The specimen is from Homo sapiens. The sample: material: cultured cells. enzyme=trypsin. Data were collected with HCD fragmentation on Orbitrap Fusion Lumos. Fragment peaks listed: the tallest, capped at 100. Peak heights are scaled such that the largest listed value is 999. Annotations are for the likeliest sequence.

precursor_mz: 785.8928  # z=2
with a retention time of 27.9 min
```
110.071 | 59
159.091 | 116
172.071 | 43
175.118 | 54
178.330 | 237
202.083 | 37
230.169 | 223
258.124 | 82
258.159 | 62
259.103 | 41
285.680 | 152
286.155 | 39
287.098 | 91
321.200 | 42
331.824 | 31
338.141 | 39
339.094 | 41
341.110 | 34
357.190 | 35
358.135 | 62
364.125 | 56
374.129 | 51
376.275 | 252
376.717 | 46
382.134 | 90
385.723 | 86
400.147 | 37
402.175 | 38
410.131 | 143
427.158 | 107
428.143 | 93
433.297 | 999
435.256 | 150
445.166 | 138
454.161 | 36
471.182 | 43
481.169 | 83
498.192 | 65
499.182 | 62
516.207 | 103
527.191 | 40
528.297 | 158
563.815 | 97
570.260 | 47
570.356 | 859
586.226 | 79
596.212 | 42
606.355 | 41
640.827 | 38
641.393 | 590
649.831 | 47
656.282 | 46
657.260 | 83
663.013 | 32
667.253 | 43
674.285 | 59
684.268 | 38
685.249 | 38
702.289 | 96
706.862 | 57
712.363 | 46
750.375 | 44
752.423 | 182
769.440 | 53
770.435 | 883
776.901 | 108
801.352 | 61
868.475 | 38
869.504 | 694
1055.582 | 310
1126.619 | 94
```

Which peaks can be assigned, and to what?
110.071 immonium H, 159.091 immonium W, 172.071 internal NG, 202.083 internal SN, 230.169 intact tag, 258.124 internal AW, 258.159 internal WV-CO, 259.103 internal SNG, 286.155 internal WV, 287.098 internal NGD, 357.190 internal AWV, 358.135 internal NGDA, 374.129 internal SNGD, 376.275 y1, 427.158 b5-H2O, 428.143 b5-NH3, 433.297 y2, 435.256 y6²⁺, 445.166 b5, 498.192 b6-H2O, 499.182 b6-NH3, 516.207 b6, 528.297 y7²⁺, 563.815 y8²⁺, 570.356 y3, 640.827 y10-H2O²⁺, 641.393 y4, 674.285 a7, 684.268 b7-H2O, 702.289 b7, 706.862 y11²⁺, 750.375 y12²⁺, 752.423 y5-H2O, 770.435 y5, 801.352 b8, 869.504 y6, 1055.582 y7, 1126.619 y8

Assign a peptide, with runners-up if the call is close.
ASNGDAWVEAHGK[TMT6plex]
Certainty: secure, 99%
Competing matches: none in contention